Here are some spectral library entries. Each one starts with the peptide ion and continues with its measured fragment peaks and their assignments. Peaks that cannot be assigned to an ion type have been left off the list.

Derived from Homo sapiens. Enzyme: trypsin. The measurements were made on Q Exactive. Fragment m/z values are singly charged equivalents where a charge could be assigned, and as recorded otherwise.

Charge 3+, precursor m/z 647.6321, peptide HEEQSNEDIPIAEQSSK
147.112 = 4.4 = y1
183.149 = 11.5 = internal-IP-CO
211.144 = 3.1 = internal-IP
244.093 = 1.7 = internal-NE
449.240 = 2.1 = y4
524.211 = 7.1 = b4
560.275 = 3.4 = y5-H2O
649.317 = 21.9 = y6
725.280 = 2.9 = b6
762.397 = 6.7 = y7
859.452 = 100.0 = y8
969.353 = 47.5 = b8
1082.444 = 11.2 = b9
Est. probability: 0.99